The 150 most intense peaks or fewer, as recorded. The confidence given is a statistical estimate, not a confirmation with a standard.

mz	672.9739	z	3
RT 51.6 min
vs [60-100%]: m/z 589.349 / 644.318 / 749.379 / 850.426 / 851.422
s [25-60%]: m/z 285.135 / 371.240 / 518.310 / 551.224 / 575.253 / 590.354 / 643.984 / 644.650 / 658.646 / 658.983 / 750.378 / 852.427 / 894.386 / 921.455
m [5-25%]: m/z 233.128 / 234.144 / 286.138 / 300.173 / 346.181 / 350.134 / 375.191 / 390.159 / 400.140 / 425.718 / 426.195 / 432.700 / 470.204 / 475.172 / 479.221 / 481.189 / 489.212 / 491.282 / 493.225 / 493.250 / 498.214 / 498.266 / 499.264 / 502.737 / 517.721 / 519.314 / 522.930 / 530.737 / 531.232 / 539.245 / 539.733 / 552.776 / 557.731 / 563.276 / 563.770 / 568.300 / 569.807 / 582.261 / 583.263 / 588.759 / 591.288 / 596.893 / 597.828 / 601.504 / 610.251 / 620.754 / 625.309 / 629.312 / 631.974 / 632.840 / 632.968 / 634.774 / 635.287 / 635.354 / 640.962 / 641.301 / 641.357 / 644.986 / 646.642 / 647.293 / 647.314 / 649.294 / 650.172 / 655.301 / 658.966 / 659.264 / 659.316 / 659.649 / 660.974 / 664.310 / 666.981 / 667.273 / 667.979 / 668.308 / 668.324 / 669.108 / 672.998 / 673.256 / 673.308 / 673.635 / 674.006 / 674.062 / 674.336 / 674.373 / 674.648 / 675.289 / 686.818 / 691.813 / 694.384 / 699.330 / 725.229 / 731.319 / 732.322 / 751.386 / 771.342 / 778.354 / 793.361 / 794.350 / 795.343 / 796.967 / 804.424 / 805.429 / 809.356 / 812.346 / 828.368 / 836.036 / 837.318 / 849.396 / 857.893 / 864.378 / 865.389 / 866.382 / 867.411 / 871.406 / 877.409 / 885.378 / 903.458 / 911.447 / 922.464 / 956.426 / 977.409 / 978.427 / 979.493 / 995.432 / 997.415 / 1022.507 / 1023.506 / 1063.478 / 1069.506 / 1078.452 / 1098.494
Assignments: 371.240: y3 | 518.310: y4 | 589.349: y5 | 749.379: y6 | 375.191: y6++ | 850.426: y7 | 425.718: y7++ | 921.455: y8 | 1022.507: y9 | 285.135: b2 | 731.319: b6 | 894.386: b7 | 995.432: b8 | 498.214: b8++ | 634.774: b11++ | 903.458: y8-H2O | 857.893: y15-H2O++ | 977.409: b8-H2O | 489.212: b8-H2O++ | 1078.452: b9-H2O | 539.733: b9-H2O++ | 575.253: b10-H2O++ | 866.382: a7 | 666.981: precursor-H2O+++ | 350.134: int YEG | 610.251: int PYEGY | 286.138: b2 isotope | 519.314: y4 isotope | 590.354: y5 isotope | 732.322: b6 isotope | 750.378: y6 isotope | 751.386: y6 2nd isotope | 922.464: y8 isotope | 1023.506: y9 isotope
Best hit: FHPYEGYTTATC[+57.0215]AFPVR
P(correct): 90%
Chemical formula: C93H129N23O26S
Calculated monoisotopic mass: 2015.9200 Da
Precursor mass error: -10.0 ppm
Matched intensity: 37%
Measured neutral mass: 2015.900 Da

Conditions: The sample under study is from Adineta vaga. The sample: material: whole animal soluble protein extract. Enzyme: trypsin. Instrument of acquisition: timsTOF Pro.